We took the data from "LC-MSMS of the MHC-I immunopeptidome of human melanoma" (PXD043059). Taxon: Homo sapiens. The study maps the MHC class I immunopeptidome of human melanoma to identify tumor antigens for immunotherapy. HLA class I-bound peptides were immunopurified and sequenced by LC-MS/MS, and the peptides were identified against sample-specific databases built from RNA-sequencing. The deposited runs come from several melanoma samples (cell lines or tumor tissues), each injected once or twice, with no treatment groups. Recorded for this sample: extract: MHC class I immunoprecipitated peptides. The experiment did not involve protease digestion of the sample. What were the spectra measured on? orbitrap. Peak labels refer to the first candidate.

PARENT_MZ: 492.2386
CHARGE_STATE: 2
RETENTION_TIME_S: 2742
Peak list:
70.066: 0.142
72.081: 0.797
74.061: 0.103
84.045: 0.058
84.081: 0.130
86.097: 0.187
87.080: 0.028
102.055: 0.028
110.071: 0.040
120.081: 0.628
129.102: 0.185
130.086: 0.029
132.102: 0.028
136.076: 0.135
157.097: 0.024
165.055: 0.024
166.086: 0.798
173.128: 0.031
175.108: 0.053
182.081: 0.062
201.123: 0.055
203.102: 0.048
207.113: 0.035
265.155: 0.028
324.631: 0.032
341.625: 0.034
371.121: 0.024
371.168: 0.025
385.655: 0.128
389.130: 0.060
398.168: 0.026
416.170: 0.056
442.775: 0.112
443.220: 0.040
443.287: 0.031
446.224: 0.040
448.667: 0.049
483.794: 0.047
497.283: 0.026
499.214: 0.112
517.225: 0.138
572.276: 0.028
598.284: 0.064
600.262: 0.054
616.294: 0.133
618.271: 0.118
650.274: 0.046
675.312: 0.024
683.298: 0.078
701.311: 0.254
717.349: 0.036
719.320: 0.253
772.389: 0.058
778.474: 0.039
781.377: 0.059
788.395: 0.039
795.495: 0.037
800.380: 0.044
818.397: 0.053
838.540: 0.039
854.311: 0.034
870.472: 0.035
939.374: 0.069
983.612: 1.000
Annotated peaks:
ion	m/z
immonium V	72.081
a1	74.061
immonium K-NH3	84.081
immonium F	120.081
y1	166.086
int(TV-CO)	173.128
a2	175.108
int(TV)	201.123
b2	203.102
y2	265.155
int(DGDT)	389.130
b4	446.224
b6-H2O	600.262
b6	618.271
b7-H2O	701.311
b7	719.320
y7	781.377
b8-H2O	800.380
b8	818.397
Candidate: TTKDGDTVF - very strong
Modifications: none
Monoisotopic mass: 982.4607 Da
Precursor error: +1.9 ppm
Backbone bonds with an ion: 5 of 8
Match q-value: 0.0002
Protein's organism: Homo sapiens
Neutral mass: 982.463 Da